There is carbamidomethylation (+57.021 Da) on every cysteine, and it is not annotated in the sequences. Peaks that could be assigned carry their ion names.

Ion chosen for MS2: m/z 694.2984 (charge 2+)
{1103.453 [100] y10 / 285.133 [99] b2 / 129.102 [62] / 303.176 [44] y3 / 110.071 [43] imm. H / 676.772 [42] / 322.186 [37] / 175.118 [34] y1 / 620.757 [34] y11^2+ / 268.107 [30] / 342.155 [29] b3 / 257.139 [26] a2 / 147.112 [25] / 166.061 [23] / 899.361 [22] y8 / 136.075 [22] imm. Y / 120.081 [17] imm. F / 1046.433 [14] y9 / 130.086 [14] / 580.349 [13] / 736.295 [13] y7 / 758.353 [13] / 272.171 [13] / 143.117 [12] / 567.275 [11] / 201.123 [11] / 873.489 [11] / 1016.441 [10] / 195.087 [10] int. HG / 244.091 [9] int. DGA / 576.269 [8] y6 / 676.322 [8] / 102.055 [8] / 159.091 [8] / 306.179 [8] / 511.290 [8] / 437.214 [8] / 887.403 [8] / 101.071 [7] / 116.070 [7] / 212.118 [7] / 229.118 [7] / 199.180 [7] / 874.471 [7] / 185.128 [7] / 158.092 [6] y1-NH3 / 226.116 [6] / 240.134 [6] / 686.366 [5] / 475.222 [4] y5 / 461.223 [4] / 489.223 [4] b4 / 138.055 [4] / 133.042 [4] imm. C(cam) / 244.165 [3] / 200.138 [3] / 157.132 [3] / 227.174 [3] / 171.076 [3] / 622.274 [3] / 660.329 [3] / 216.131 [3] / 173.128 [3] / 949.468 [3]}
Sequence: FHGFYCTGDGAR, firm, 99%
Formula: C61H82N18O18S
Precursor mass error: +3.4 ppm
Intensity explained: 53%
Backbone bonds with an ion: 9 of 11
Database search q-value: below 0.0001
Protein match: acetate--CoA ligase (100114726, A0A7M7G162)
Location: 525-536

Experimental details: Sample from Nasonia vitripennis. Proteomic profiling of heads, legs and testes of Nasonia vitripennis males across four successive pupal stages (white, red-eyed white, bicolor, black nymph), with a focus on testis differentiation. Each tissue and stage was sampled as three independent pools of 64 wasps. The proteins had been digested by trypsin. The measurements were made on Q Exactive HF.